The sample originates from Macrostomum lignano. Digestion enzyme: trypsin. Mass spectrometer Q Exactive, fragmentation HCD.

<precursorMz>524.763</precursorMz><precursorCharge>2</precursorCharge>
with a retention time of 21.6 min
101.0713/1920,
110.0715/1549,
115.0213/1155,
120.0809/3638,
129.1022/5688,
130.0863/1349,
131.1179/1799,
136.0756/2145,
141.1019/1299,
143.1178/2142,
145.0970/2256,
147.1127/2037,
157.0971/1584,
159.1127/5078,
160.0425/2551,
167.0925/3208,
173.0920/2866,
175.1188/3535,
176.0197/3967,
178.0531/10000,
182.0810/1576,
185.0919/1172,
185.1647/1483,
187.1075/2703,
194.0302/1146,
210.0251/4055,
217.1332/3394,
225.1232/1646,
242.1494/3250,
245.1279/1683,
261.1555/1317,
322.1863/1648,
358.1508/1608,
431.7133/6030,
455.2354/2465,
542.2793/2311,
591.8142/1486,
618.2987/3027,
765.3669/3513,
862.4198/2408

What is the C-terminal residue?
K, that is, lysine.

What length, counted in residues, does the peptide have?
The peptide has 8 residues.

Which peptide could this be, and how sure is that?
VSPFYH(cam)NK
ID confidence: 90%

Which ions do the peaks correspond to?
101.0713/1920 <?>,
110.0715/1549 <imm. H>,
115.0213/1155 <?>,
120.0809/3638 <imm. F>,
129.1022/5688 <y_1-H2O>,
130.0863/1349 <y_1-NH3>,
131.1179/1799 <?>,
136.0756/2145 <imm. Y>,
141.1019/1299 <?>,
143.1178/2142 <?>,
145.0970/2256 <?>,
147.1127/2037 <y_1>,
157.0971/1584 <?>,
159.1127/5078 <a_2>,
160.0425/2551 <?>,
167.0925/3208 <?>,
173.0920/2866 <?>,
175.1188/3535 <?>,
176.0197/3967 <?>,
178.0531/10000 <?>,
182.0810/1576 <?>,
185.0919/1172 <?>,
185.1647/1483 <?>,
187.1075/2703 <b_2>,
194.0302/1146 <?>,
210.0251/4055 <?>,
217.1332/3394 <?>,
225.1232/1646 <?>,
242.1494/3250 <?>,
245.1279/1683 <?>,
261.1555/1317 <y_2>,
322.1863/1648 <?>,
358.1508/1608 <?>,
431.7133/6030 <y_6²⁺>,
455.2354/2465 <y_3>,
542.2793/2311 <?>,
591.8142/1486 <?>,
618.2987/3027 <y_4>,
765.3669/3513 <y_5>,
862.4198/2408 <y_6>

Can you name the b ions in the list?
b2.